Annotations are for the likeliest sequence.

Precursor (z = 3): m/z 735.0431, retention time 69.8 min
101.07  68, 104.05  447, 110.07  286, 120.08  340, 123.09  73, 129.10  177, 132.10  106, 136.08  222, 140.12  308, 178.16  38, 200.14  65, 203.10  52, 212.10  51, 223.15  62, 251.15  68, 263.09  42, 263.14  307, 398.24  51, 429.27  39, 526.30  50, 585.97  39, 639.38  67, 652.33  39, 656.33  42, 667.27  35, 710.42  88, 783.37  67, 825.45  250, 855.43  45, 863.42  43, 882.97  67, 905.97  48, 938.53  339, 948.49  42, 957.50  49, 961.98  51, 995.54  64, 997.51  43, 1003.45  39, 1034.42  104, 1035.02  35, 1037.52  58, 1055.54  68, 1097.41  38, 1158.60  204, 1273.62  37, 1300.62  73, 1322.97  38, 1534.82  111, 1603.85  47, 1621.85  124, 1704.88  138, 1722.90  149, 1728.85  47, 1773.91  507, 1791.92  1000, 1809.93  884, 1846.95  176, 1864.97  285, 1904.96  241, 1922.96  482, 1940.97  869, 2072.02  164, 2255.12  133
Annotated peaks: 132.10 is y_1 +L, 263.14 is y_2 +M, 398.24 is b_4, 526.30 is b_5 +Q, 639.38 is b_6 +L, 710.42 is b_7 +A, 825.45 is b_8 +D, 938.53 is b_9 +I, 1158.60 is b_11 +GY, 1534.82 is b_14 +KTF, 1621.85 is b_15 +S, 1722.90 is b_16 +T, 1809.93 is b_17 +S, 1940.97 is b_18 +M, 2072.02 is b_19 +M, 1603.85 is b_15-H2O, 1704.88 is b_16-H2O, 1791.92 is b_17-H2O, 1922.96 is b_18-H2O, 961.98 is b_18-H2O(2+), 200.14 is internal AK, 263.09 is internal MM, 101.07 is imm Q, 104.05 is imm M, 120.08 is imm F, 136.08 is imm Y
Putative IDs: {"PTAKQLADIGYKTFSTSMML": "confident"}
Modifications: none; Molecular formula: C98H159N23O30S2; Monoisotopic mass: 2202.1065 Da; Explained intensity: 65%; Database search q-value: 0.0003

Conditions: Sample organism: Bos taurus. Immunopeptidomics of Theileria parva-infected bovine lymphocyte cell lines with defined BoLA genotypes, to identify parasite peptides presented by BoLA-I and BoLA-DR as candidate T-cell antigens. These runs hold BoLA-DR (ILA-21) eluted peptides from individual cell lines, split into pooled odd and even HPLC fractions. There was no protease digestion in this experiment.